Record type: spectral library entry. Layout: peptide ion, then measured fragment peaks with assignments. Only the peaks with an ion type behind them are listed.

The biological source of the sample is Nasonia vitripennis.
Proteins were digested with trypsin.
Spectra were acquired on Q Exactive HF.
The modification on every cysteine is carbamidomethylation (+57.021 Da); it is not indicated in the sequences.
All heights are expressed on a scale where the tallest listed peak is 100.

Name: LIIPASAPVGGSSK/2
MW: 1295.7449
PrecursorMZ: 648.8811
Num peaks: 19
129.102 80 y1-H2O
130.086 15 y1-NH3
147.112 24 y1
199.180 54 a2
214.119 6 int(VGG)
227.175 100 b2
256.128 7 int(PAS)
327.164 7 int(PASA)
340.258 5 b3
435.216 8 y5
470.245 7 y11-H2O++
479.252 66 y11++
535.795 7 y12++
631.341 38 y7
702.369 7 y8
789.411 25 y9
860.448 14 y10
939.472 6 y11-H2O
957.500 97 y11
Confidence: very strong, 99%

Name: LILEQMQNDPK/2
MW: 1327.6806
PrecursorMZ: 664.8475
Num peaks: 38
101.071 7 imm. Q
104.052 1 imm. M
129.102 11 y1-H2O
130.086 1 y1-NH3
147.112 7 y1
199.180 100 a2
215.139 11 int(LE-CO)
226.154 5 y2-H2O
227.175 64 b2
230.113 2 int(EQ-CO)
240.098 4 int(EQ-H2O)
243.133 15 int(LE)
244.165 57 y2
258.106 4 int(EQ)
260.105 4 int(QM)
340.257 8 b3
356.215 4 int(ILE)
358.133 4 int(QND)
359.193 2 y3
371.190 12 int(LEQ)
421.691 1 y7-H2O++
430.700 2 y7++
469.300 5 b4
473.234 7 y4
489.174 6 int(MQND)
502.229 2 int(LEQM)
551.766 1 y9++
584.266 2 y5-NH3
599.793 2 y10-NH3++
601.294 10 y5
732.331 21 y6
843.357 11 y7-NH3
860.385 24 y7
971.427 4 y8-H2O
972.408 4 y8-NH3
989.433 28 y8
1085.489 6 y9-NH3
1102.515 45 y9
Confidence: very strong, 99%

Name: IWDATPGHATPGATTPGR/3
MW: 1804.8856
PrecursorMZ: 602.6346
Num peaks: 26
159.091 29 imm. W
175.119 52 y1
226.118 15 int(PGA)
272.175 55 a2
292.137 14 int(PGH)
300.169 28 b2
329.190 17 y3
378.699 14 y8++
415.194 14 b3
464.222 21 int(PGHAT)
531.288 8 y5
533.274 21 y11++
610.311 100 y13++
659.343 17 y7
660.829 21 y14++
687.348 19 y15-H2O++
696.355 8 y15++
723.342 17 b7-H2O
744.862 16 y16-H2O++
745.357 18 y16-NH3++
753.866 55 y16++
756.398 95 y8
846.904 28 y17++
857.445 49 y9
928.480 46 y10
1219.613 21 y13
Confidence: very strong, 99%

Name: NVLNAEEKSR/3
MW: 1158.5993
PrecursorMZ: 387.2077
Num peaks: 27
84.045 6 imm. E-H2O
84.081 45 imm. K-NH3
86.097 64 imm. L/I
87.056 10 a1
101.107 2 imm. K
102.055 5 imm. E
112.087 4 imm. R-NH3
129.113 2 imm. R
158.092 13 y1-NH3
175.119 100 y1
186.123 37 a2
214.117 5 b2
251.142 6 y4-H2O++
260.147 2 y4++
262.149 5 y2
299.171 2 int(LNA)
315.661 4 y5-H2O++
360.187 9 y6++
390.244 5 y3
408.695 6 y7-NH3++
417.207 20 y7++
465.237 4 y8-NH3++
473.750 22 y8++
519.286 10 y4
648.330 10 y5
719.367 14 y6
833.411 8 y7
Confidence: very strong, 99%

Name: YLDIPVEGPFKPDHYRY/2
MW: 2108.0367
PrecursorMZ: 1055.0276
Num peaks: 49
169.133 5 int(PV-CO)
197.128 4 int(PV)
201.123 7 int(LD-CO)
211.144 1 int(IP)
229.118 1 int(LD)
249.159 15 a2
277.154 17 b2
326.170 11 int(DIP)
338.181 4 y2
342.202 1 int(LDI)
373.222 3 int(PFK)
383.191 3 int(PVEG)
392.180 100 b3
430.246 2 int(GPFK)
477.270 20 a4
501.244 5 y3
505.266 7 b4
574.319 1 a5
602.320 3 b5
638.303 46 y4
695.832 3 y11-H2O++
696.320 1 y11-NH3++
704.831 6 y11++
753.335 1 y5
754.362 3 y12++
793.894 3 y13-H2O++
794.388 6 y13-NH3++
802.428 1 a7
802.895 82 y13++
830.428 3 b7
833.362 1 y6-NH3
850.382 39 y6
859.436 35 y14++
916.951 7 y15++
964.484 3 b16++
973.492 6 y16++
978.478 5 y7
1046.018 6 parent-H2O++
1046.520 9 parent-NH3++
1222.599 16 y9
1279.619 35 y10
1390.647 2 y11-H2O
1408.663 13 y11
1471.745 11 b13
1507.724 8 y12
1586.771 4 y13-H2O
1587.765 5 y13-NH3
1604.783 86 y13
1832.901 4 y15
Confidence: very strong, 99%

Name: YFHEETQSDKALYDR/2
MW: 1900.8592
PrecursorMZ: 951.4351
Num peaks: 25
136.076 9 imm. Y
175.119 52 y1
267.108 24 int(HE)
283.144 11 a2
430.188 8 b3-H2O
448.196 58 b3
453.209 23 y3
566.289 8 y4
577.238 30 b4
637.325 10 y5
706.279 28 b5
765.422 43 y6
787.359 13 y13-H2O++
796.370 100 y13++
863.427 9 y7-NH3
869.906 26 y14++
935.395 11 b7
942.432 36 parent-H2O++
967.480 25 y8
1078.525 10 y9-NH3
1095.539 28 y9
1196.589 43 y10
1307.611 9 y11-H2O
1325.640 52 y11
1454.683 51 y12
Confidence: very strong, 99%